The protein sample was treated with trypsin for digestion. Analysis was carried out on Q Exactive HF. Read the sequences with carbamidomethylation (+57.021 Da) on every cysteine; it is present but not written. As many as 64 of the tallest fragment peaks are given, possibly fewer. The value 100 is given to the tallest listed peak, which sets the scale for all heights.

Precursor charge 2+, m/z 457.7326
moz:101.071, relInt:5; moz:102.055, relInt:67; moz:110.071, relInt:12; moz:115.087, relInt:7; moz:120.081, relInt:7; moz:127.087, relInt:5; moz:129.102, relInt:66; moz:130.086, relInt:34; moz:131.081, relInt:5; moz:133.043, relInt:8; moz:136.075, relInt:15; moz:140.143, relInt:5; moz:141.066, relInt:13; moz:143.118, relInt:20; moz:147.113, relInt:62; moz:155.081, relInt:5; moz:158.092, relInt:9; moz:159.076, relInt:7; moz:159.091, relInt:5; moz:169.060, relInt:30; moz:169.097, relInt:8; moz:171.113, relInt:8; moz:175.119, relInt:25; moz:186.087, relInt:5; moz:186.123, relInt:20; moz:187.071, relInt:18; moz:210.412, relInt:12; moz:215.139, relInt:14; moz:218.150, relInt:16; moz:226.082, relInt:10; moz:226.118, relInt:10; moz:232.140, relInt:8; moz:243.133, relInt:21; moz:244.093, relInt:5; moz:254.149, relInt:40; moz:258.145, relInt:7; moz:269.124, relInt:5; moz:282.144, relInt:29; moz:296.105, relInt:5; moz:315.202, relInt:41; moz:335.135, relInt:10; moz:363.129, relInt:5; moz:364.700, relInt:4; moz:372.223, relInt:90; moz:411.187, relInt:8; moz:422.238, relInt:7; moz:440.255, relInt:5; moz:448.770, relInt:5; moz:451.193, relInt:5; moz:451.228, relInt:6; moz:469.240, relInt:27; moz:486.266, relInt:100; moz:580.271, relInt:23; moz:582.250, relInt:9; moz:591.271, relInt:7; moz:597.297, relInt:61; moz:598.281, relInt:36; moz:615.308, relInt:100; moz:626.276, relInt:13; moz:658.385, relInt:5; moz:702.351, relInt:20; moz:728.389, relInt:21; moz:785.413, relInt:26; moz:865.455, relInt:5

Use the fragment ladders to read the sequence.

The 2+ precursor ion, m/z 457.7326, has neutral mass 913.451 Da.

y series from the C-terminal end, starting value H2O + H+ (19.018):
y1 147.113: +128.095 = K
y2 218.150: +71.037 = A
y3 315.202: +97.052 = P
y4 372.223: +57.021 = G
y5 486.266: +114.043 = N
y6 615.308: +129.042 = E
y7 728.389: +113.081 = L/I
y8 785.413: +57.024 = G
Step from the final y ion to the whole peptide (MH+): 129.04 = E

The peptide that matches is EGLENGPAK, with a calculated mass of 913.451 Da. The steps do not tell L from I, so the letters chosen there are not shown by the ladders.

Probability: 0.99
Annotated peaks:
102.055  a1
127.087  internal-GP-CO
129.102  y1-H2O
130.086  y1-NH3
143.118  internal-GL-CO
147.113  y1
155.081  internal-GP
159.076  a2
169.060  b2-H2O
169.097  internal-PA
171.113  internal-GL
187.071  b2
215.139  internal-LE-CO
218.150  y2
226.082  internal-EN-H2O
226.118  internal-GPA
243.133  internal-LE
244.093  internal-EN
269.124  internal-NGP
282.144  b3-H2O
315.202  y3
364.700  y7 2+
372.223  y4
411.187  b4-H2O
469.240  y5-NH3
486.266  y5
582.250  b6-H2O
597.297  y6-H2O
598.281  y6-NH3
615.308  y6
728.389  y7
785.413  y8